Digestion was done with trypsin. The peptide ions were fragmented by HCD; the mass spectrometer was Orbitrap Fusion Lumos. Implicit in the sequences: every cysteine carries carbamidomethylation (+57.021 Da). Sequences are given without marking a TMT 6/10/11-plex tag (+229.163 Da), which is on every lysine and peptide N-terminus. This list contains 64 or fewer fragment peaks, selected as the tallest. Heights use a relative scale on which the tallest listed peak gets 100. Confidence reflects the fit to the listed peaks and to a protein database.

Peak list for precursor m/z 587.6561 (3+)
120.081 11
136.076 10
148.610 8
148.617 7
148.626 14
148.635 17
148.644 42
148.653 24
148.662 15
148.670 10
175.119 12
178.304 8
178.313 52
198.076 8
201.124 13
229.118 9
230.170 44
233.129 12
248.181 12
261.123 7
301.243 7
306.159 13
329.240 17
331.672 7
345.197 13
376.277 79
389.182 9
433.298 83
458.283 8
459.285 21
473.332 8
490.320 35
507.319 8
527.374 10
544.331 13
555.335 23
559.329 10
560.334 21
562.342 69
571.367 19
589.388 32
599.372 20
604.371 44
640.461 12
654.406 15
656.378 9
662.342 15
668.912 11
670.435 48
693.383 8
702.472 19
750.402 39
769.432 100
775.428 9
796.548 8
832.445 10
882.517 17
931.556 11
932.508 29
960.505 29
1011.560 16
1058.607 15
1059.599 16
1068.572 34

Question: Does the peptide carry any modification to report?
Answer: Nope.

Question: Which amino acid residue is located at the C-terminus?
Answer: K, lysine.

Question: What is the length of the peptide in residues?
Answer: 12 residues.

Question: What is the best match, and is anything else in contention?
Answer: VPEVDLEGMEGK 0.99

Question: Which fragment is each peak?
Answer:
230.17 → whole tag
301.24 → a1
329.24 → b1
376.28 → y1
433.30 → y2
544.33 → y3-H2O
555.34 → b3
562.34 → y3
654.41 → b4
693.38 → y4
750.40 → y5
769.43 → b5
882.52 → b6
1011.56 → b7
1068.57 → b8
Probable second peptide in the scan: LM[Oxidation]GDLGQVVPMK (3+, m/z 588.01): y2 507.32, y3 604.37, b4 662.34, b5 775.43, b6 832.45, b7 960.51